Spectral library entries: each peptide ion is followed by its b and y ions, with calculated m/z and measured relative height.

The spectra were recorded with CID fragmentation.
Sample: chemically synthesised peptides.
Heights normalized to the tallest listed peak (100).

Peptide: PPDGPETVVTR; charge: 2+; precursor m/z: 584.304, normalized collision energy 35
```
175.1190: 2% y1
195.1128: 1% b2
276.1666: 4% y2
310.1397: 9% b3
367.1612: 5% b4
375.2350: 7% y3
401.2269: 4% y7++
429.7376: 2% y8++
474.3035: 7% y4
535.7775: 100% y10++
575.3511: 47% y5
593.2566: 3% b6
704.3937: 3% y6
793.3727: 4% b8
801.4465: 17% y7
858.4680: 43% y8
892.4411: 6% b9
973.4949: 24% y9
993.4888: 4% b10
1070.5476: 22% y10
```

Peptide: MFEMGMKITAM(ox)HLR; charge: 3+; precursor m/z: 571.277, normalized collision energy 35
```
175.1190: 1% y1
279.1162: 10% b2
288.2030: 1% y2
372.6947: 2% y6++
408.1588: 10% b3
425.2619: 4% y3
429.2367: 2% y7++
484.7238: 2% b8++
493.2842: 4% y8++
535.2476: 3% b9++
539.1993: 4% b4
558.8044: 4% y9++
587.3152: 22% y10++
643.3344: 4% y5
644.2839: 2% b11++
652.8354: 34% y11++
717.3568: 100% y12++
727.2612: 3% b6
744.3821: 4% y6
769.3553: 3% b13++
790.8909: 48% y13++
855.3561: 1% b7
857.4662: 2% y7
968.4402: 1% b8
```

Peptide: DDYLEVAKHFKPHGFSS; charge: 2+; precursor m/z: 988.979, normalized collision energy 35
```
394.1245: 13% b3
397.1718: 2% y4
507.2086: 8% b4
522.2565: 2% y9++
534.2307: 14% y5
536.2589: 1% b9++
586.3040: 2% y10++
621.8226: 2% y11++
631.2834: 73% y6
636.2512: 22% b5
671.3568: 9% y12++
673.8406: 2% b11++
735.3196: 23% b6
759.3784: 34% y7
790.8964: 35% b13++
792.4201: 9% y14++
806.3567: 19% b7
819.4072: 11% b14++
873.9517: 87% y15++
892.9414: 63% b15++
906.4468: 39% y8
931.4652: 50% y16++
934.4517: 6% b8
936.4574: 37% b16++
1043.5057: 100% y9
1071.5105: 2% b9
1171.6007: 42% y10
1218.5790: 59% b10
1242.6378: 51% y11
1341.7062: 20% y12
1346.6740: 90% b11
1443.7267: 4% b12
1470.7488: 10% y13
1580.7856: 2% b13
1583.8329: 2% y14
```

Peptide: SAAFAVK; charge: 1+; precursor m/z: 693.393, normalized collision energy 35
```
230.1135: 10% b3
246.1812: 15% y2
317.2183: 26% y3
377.1819: 18% b4
448.2191: 100% b5
464.2867: 36% y4
535.3239: 30% y5
547.2875: 51% b6
606.3610: 3% y6
```

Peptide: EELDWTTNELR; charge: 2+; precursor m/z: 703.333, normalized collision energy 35
```
259.0925: 5% b2
288.2030: 10% y2
372.1765: 4% b3
417.2456: 9% y3
460.2352: 4% y7++
487.2035: 4% b4
517.7487: 1% y8++
531.2885: 17% y4
574.2908: 12% y9++
632.3362: 43% y5
638.8120: 2% y10++
673.2828: 15% b5
733.3839: 100% y6
774.3304: 5% b6
875.3781: 2% b7
919.4632: 41% y7
989.4211: 2% b8
1034.4901: 31% y8
1118.4636: 3% b9
1147.5742: 15% y9
1231.5477: 4% b10
```

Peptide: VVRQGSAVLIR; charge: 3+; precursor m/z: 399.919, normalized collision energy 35
```
175.1190: 20% y1
288.2030: 40% y2
349.7008: 40% b7++
500.3555: 100% y4
```

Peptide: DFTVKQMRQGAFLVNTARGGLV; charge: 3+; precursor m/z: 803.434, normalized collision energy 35
```
263.1026: 4% b2
345.2133: 2% y4
364.1503: 11% b3
443.7589: 1% y9++
463.2187: 3% b4
500.3009: 3% y10++
501.3144: 7% y5
503.7606: 3% b8++
567.7899: 2% b9++
572.3515: 16% y6
573.8351: 6% y11++
591.3137: 2% b5
596.3006: 2% b10++
609.3537: 2% y12++
631.8192: 8% b11++
637.8644: 3% y13++
673.3992: 24% y7
701.8937: 6% y14++
705.3533: 18% b12++
719.3723: 7% b6
761.8954: 26% b13++
779.9443: 13% y15++
787.4421: 62% y8
811.4296: 21% b14++
845.4645: 33% y16++
850.4128: 4% b7
868.4510: 16% b15++
886.5105: 60% y9
909.4938: 85% y17++
918.9749: 4% b16++
954.4935: 3% b17++
973.5413: 100% y18++
999.5945: 25% y10
1006.5139: 7% b8
1023.0755: 37% y19++
1032.5441: 13% b18++
1061.0547: 9% b19++
1073.5994: 27% y20++
1089.5654: 19% b20++
1134.5724: 2% b9
1146.1075: 8% b21++
1146.6630: 32% y11
1217.7001: 2% y12
1262.6310: 4% b11
1274.7216: 4% y13
1402.7802: 2% y14
1409.6995: 2% b12
1522.7834: 1% b13
```

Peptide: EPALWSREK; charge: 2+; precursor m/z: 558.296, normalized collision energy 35
```
445.2481: 12% y7++
493.7745: 100% y8++
519.2885: 38% y4
705.3679: 50% y5
```

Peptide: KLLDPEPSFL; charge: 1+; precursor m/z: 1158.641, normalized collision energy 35
```
355.2704: 1% b3
463.2551: 59% y4
470.2973: 16% b4
592.2977: 1% y5
689.3505: 100% y6
696.3926: 40% b6
804.3774: 10% y7
880.4775: 6% b8
917.4615: 3% y8
1027.5459: 36% b9
1030.5455: 6% y9
```

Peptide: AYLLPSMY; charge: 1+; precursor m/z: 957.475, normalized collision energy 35
```
313.1216: 5% y2
348.1918: 4% b3
400.1537: 2% y3
461.2758: 4% b4
497.2065: 100% y4
558.3286: 3% b5
610.2905: 14% y5
645.3607: 11% b6
723.3746: 4% y6
776.4011: 52% b7
```

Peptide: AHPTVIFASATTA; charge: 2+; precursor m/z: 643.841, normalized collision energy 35
```
191.1026: 13% y2
209.1033: 13% b2
292.1503: 30% y3
310.1818: 2% b6++
363.1874: 3% y4
419.2345: 3% b8++
450.2195: 13% y5
462.7505: 8% b9++
498.2691: 36% b10++
506.2722: 23% b5
521.2566: 41% y6
548.7929: 61% b11++
599.3168: 93% b12++
608.3220: 10% y12++
619.3562: 71% b6
668.3250: 57% y7
766.4246: 44% b7
781.4091: 28% y8
837.4617: 43% b8
880.4775: 2% y9
924.4938: 16% b9
995.5309: 100% b10
1078.5779: 18% y11
1096.5786: 66% b11
```

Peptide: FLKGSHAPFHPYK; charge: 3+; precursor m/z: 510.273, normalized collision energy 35
```
155.5917: 1% y2++
261.1598: 22% b2
272.6476: 12% y4++
310.1761: 5% y2
335.6872: 44% b6++
371.2057: 67% b7++
389.2547: 14% b3
394.7081: 79% y6++
407.2289: 26% y3
419.7321: 5% b8++
430.2267: 35% y7++
446.2762: 2% b4
493.2664: 8% b9++
498.7561: 18% y8++
533.3082: 2% b5
542.2722: 3% y9++
544.2878: 7% y4
561.7958: 45% b10++
570.7829: 27% y10++
610.3222: 6% b11++
634.8304: 75% y11++
670.3671: 23% b6
691.3562: 48% y5
741.4042: 32% b7
788.4090: 100% y6
859.4461: 6% y7
985.5254: 2% b9
1122.5844: 1% b10
```

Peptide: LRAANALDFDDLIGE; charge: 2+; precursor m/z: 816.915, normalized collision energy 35
```
270.1924: 4% b2
318.1660: 6% y3
355.7190: 4% b7++
412.2667: 2% b4
413.2325: 6% b8++
431.2500: 6% y4
486.7667: 4% b9++
526.3096: 6% b5
544.2802: 4% b10++
546.2770: 6% y5
597.3467: 17% b6
601.7936: 33% b11++
658.3357: 100% b12++
661.3039: 10% y6
710.4308: 50% b7
714.8777: 73% b13++
743.3884: 81% b14++
760.3730: 25% y14++
808.3723: 77% y7
825.4577: 38% b8
923.3993: 23% y8
972.5261: 29% b9
1036.4833: 12% y9
1087.5531: 17% b10
1107.5204: 6% y10
1202.5801: 19% b11
1315.6641: 52% b12
1363.6376: 2% y13
1428.7482: 12% b13
```

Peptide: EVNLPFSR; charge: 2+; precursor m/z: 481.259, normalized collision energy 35
```
175.1190: 1% y1
229.1183: 3% b2
262.1510: 2% y2
343.1612: 2% b3
367.2032: 2% y6++
409.2194: 2% y3
456.2453: 8% b4
506.2722: 100% y4
619.3562: 3% y5
733.3992: 10% y6
```